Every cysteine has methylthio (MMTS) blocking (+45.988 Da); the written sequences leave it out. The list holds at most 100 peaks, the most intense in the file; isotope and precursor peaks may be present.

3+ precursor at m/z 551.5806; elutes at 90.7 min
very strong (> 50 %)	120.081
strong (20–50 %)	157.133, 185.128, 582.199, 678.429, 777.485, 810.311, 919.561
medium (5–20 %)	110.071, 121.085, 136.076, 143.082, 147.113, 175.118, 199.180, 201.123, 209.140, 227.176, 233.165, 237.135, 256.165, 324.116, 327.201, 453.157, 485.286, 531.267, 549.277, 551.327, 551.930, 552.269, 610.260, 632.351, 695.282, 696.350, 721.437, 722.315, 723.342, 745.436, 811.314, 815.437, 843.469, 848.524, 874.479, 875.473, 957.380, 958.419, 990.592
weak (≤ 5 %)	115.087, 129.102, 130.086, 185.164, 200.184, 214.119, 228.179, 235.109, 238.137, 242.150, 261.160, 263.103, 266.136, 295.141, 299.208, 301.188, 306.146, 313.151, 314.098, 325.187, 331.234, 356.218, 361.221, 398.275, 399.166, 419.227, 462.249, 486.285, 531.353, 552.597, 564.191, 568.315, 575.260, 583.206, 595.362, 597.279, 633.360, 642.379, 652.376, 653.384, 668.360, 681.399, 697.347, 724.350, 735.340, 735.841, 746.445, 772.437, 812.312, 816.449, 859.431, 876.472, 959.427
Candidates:
* HVPGASFFDIEECR | almost certain
Chemical formula: C72H105N19O22S2 | Share of listed intensity explained: 37% | Bond coverage: 10 of 13 | From protein: Thiosulfate sulfurtransferase (Tst, P24329) | Location: 52-65 | Organism: Rattus norvegicus | Neutral mass: 1651.720 Da | Stretches of unproven order: H1-V2, P3-A5
Peak identities:
110.071: immonium H
120.081: immonium F
121.085: immonium F 13C
175.118: y1
209.140: a2
237.135: b2
238.137: b2 13C
266.136: b6-H2O++
306.146: internal ASF
313.151: internal PGAS
324.116: y2
325.187: internal VPGA
453.157: y3
462.249: b5
531.267: b6-H2O
549.277: b6
564.191: y4-H2O
582.199: y4
583.206: y4 13C
695.282: y5
696.350: b7
697.347: b7 13C
810.311: y6
811.314: y6 13C
812.312: y6 13C2
957.380: y7
Likely interfering peptide: LAAAVFSLAIK, 2+, precursor 552.35. Ions: y1 147.113, b2 185.128, b3 256.165, b4 327.201, y3 331.234, y5 531.353, y7 777.485, y8 848.524, y9 919.561, y10 990.592

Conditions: The sample originates from Rattus norvegicus. The study asks how a spontaneous nonsense mutation in the Tuft1 gene, found in the BXH6 recombinant inbred rat strain, affects glucose and lipid metabolism. Liver proteomes of four wild-type and four Tuft1 mutant BXH6 rats were compared by label-free DDA proteomics. Conditions of this sample: strain: BXH6 recombinant inbred; material: liver; genotype: Tuft1 nonsense mutant. The digestion used trypsin. The instrument in this experiment was Orbitrap Exploris 480; ions were fragmented by HCD.